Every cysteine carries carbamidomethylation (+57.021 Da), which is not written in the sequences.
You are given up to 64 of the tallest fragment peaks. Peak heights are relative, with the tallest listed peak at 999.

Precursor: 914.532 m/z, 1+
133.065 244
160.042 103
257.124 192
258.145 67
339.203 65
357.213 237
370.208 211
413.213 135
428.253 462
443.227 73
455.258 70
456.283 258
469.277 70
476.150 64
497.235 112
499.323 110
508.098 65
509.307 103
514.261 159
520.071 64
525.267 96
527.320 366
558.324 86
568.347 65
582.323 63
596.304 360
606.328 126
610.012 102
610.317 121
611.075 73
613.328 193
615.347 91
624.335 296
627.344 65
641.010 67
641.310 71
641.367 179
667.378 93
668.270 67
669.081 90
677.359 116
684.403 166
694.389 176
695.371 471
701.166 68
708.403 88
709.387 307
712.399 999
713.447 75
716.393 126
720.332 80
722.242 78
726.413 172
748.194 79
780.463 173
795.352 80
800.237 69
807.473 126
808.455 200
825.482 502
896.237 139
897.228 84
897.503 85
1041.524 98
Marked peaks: 257.12 internal-ANA; 258.15 internal-VTG; 357.21 b4; 370.21 y4-H2O; 456.28 b5; 499.32 a6; 509.31 b6-H2O; 527.32 b6; 558.32 y6; 615.35 y7; 624.34 b7-NH3; 641.37 b7; 684.40 a8; 694.39 b8-H2O; 695.37 b8-NH3; 712.40 b8; 716.39 y8; 807.47 b9-H2O; 808.46 b9-NH3; 825.48 b9; 897.50 p-NH3
Peptide: VVTGVANALA
How sure: secure, 99%
Elemental formula: C40H71N11O13 | Share of listed intensity explained: 50% | Cleavages seen: 8 of 9 | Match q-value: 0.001 | Protein's organism: Bos taurus | Order not fixed by the main ion series: none

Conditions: In terms of species, the sample is from Homo sapiens. Sample conditions: strain: A375; material: melanoma cells; genotype: wild type; extract: MHC class I immunopeptides (mild acid elution); method: Orbitrap Astral, data dependent acquisition. No protease digestion was performed before the peptides were measured. Spectra were acquired by HCD fragmentation.